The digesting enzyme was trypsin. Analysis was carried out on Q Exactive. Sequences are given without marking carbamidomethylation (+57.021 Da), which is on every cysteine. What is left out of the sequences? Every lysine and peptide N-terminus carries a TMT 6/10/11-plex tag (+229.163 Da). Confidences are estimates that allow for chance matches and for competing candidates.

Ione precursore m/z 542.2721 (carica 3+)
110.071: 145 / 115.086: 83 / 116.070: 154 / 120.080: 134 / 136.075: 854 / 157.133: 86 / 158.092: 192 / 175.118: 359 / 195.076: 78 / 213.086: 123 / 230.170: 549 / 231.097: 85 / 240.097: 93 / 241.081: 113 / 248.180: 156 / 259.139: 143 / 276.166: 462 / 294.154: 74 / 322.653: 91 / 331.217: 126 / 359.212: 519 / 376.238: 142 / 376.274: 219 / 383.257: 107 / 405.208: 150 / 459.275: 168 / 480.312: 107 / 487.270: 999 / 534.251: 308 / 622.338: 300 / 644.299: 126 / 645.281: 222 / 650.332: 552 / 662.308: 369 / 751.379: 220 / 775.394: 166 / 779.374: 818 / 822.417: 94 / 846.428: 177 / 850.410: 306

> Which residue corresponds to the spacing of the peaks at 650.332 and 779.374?
The distance between the peaks is 129.042, which fits the residue mass of glutamate (E), 129.043.

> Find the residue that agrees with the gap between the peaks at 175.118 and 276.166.
The spacing comes out at 101.048. That corresponds to threonine (T), residue mass 101.048.

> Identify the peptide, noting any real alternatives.
EQYEALQEETR, probability 99%

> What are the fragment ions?
175.118 y1
276.166 y2
405.208 y3
534.251 y4
662.308 y5
775.394 y6
846.428 y7
359.212 b1
487.270 b2
650.332 b3
779.374 b4
850.410 b5
158.092 y1-NH3
259.139 y2-NH3
644.299 y5-H2O
645.281 y5-NH3
322.653 y5-H2O++
331.217 a1
459.275 a2
622.338 a3
751.379 a4
822.417 a5
213.086 internal-ET-H2O
231.097 internal-ET
136.075 imm(Y)
230.170 intact tag

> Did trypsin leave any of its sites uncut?
The peptide contains none.

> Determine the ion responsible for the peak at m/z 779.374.
m/z 779.374, ion b4, the first 4 residues (EQYE), charge 1+.

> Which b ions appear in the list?
b1, b2, b3, b4 and b5.

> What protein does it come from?
Microtubule-actin cross-linking factor 1, isoforms 1/2/3/4/5 (MACF1, Q9UPN3), residues 3708 to 3718.